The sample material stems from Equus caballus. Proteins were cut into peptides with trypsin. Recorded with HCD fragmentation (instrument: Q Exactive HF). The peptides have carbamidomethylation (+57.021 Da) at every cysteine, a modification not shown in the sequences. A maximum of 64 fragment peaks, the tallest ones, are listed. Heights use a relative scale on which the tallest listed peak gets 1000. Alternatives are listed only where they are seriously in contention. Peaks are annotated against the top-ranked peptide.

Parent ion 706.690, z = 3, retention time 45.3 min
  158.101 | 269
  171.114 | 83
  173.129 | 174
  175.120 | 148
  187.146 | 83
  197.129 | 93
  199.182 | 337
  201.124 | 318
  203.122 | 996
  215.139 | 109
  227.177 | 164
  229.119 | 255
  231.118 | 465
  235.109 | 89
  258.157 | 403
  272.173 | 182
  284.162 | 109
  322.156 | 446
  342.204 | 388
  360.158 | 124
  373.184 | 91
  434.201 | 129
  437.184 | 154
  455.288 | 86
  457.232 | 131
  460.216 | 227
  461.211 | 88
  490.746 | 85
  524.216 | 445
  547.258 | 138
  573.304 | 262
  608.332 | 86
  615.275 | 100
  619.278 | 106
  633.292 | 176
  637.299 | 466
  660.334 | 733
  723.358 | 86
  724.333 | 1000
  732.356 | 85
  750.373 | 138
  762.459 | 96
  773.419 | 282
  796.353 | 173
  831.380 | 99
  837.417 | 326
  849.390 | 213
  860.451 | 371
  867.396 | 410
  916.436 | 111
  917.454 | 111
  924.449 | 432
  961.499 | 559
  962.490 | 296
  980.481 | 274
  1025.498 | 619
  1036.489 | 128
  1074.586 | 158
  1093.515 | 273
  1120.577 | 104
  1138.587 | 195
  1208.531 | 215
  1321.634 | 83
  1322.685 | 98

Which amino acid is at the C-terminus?
Arginine, i.e. R.

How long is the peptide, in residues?
Residues: 19.

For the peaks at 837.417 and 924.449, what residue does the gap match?
Taking the difference yields 87.032, in agreement with serine (S), residue mass 87.032.

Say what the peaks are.
173.129: int SL-CO, 175.120: y1, 187.146: int LT-CO, 197.129: int LT-H2O, 199.182: int LL-CO, 201.124: int SL, 203.122: a2, 215.139: int LT, 227.177: int LL, 229.119: int VE, 231.118: b2, 235.109: int AY, 258.157: y2-CH4SO, 322.156: y2, 360.158: b3, 373.184: y3-CH4SO, 437.184: y3, 460.216: y4-CH4SO, 461.211: b4, 524.216: y4, 573.304: y5-CH4SO, 633.292: b6, 637.299: y5, 660.334: y6-CH4SO, 724.333: y6, 773.419: y7-CH4SO, 796.353: b7, 837.417: y7, 849.390: b8-H2O, 860.451: y8-CH4SO, 867.396: b8, 924.449: y8, 961.499: y9-CH4SO, 980.481: b9, 1025.498: y9, 1074.586: y10-CH4SO, 1120.577: y10-H2O, 1138.587: y10

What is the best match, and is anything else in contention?
MVETTAYALLTSLSLSDM[+15.9949]R [0.99]

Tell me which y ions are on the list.
y1, y2, y3, y4, y5, y6, y7, y8, y9 and y10.